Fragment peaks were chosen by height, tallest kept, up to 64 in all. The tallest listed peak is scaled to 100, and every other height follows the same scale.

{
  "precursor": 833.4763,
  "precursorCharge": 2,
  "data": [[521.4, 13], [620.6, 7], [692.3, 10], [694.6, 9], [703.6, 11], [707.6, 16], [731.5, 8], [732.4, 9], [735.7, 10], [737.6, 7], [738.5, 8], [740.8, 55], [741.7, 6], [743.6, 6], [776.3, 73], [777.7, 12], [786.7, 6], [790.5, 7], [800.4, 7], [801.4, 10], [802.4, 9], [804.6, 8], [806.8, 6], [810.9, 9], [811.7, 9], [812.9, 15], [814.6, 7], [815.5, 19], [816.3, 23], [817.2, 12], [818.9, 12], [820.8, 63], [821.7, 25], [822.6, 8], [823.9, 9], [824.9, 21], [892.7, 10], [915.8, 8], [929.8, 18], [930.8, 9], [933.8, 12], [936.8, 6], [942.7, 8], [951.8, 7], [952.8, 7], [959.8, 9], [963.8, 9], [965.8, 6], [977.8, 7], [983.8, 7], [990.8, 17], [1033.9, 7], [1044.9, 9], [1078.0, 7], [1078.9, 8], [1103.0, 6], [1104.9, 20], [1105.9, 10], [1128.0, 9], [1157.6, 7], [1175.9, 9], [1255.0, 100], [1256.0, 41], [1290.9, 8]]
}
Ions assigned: y6 at 703.6, y8 +II at 929.8, y9 +D at 1044.9, y11 +PL at 1255.0, y12++ +K at 692.3, y13++ +P at 740.8, y14++ +A at 776.3, b7 at 737.6, b9 +II at 963.8, b10-NH3 at 1033.9, precursor-H2O++ at 824.9, y8 isotope at 930.8, y11 isotope at 1256.0
Putative peptide: DAPKPLDIISNELLK
Match probability: 99%
Formula: C75H128N18O24; Precursor error: +1.9 ppm; Bonds covered: 7 of 14; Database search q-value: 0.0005; From protein: fructose-bisphosphatase (SELMODRAFT_106738, D8S215); Residues: 59-73; Organism: Selaginella moellendorffii; Neutral mass: 1664.938 Da

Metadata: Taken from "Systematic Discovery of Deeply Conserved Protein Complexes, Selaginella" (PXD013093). Sample: Selaginella moellendorffii. Sample conditions: run type: fraction series; material: green tissue; extract: native protein extract, size exclusion chromatography; fraction: SEC fraction 20. Enzyme: trypsin. Spectra from Orbitrap Fusion Lumos. Expect fragment mass errors of up to 0.5 m/z.